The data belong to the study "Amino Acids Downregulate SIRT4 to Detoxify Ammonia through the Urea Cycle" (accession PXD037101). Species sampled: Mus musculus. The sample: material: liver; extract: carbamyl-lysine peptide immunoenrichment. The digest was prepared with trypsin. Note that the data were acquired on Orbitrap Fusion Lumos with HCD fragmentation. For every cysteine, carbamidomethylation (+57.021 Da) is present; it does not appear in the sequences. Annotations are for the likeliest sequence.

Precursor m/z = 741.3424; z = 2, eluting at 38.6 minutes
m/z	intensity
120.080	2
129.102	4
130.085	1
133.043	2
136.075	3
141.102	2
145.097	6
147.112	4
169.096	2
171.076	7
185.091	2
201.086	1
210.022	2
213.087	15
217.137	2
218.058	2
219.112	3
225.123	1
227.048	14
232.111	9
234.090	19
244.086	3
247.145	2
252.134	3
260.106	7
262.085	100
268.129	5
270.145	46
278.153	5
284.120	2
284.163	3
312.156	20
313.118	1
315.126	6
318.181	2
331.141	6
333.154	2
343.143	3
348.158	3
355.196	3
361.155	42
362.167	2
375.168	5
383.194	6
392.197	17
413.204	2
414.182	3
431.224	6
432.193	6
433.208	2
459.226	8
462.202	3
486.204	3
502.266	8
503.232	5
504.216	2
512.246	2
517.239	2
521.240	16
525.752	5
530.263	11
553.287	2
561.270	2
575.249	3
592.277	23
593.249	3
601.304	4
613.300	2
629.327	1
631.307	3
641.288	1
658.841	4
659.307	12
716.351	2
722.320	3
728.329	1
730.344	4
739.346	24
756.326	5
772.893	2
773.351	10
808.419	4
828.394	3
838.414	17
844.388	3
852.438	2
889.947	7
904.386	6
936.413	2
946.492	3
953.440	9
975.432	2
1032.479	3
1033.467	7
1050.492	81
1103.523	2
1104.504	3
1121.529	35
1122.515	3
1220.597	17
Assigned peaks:
- y1, 147.112
- y2, 278.153
- y3, 392.197
- y4, 521.240
- y5, 592.277
- y6, 739.346
- y7, 838.414
- y8, 953.440
- y9, 1050.492
- y9^2, 525.752
- y10, 1121.529
- y10^2, 561.270
- y11, 1220.597
- b2, 262.085
- b3, 361.155
- b4, 432.193
- y1-18, 129.102
- y1-17, 130.085
- y3-17, 375.168
- y4-18, 503.232
- y4-17, 504.216
- y5-17, 575.249
- y6-17, 722.320
- y8-17, 936.413
- y9-18, 1032.479
- y9-17, 1033.467
- y9-17^2, 517.239
- y10-18, 1103.523
- y10-17, 1104.504
- b3-18, 343.143
- b4-18, 414.182
- a2, 234.090
- internal-AP-28, 141.102
- internal-AP, 169.096
- internal-PD-28, 185.091
- internal-AE, 201.086
- internal-PD, 213.087
- internal-FA, 219.112
- internal-CV-28, 232.111
- internal-VF, 247.145
- internal-CV, 260.106
- internal-PDV, 312.156
- internal-VFA, 318.181
- internal-FAE, 348.158
- internal-VAPD, 383.194
- internal-DVFA, 433.208
- internal-PDVF, 459.226
- internal-FAEN, 462.202
- internal-PDVFA, 530.263
- internal-PDVFAE, 659.307
- imm F, 120.080
- imm C(cam), 133.043
Peptide: TCVAPDVFAENMK [confident, 99%]
Elemental formula: C63H100N16O21S2; Theoretical neutral mass: 1480.6690 Da; Intensity explained: 73%; Bonds covered: 11 of 12; Order not fixed by the main ion series: T1-C2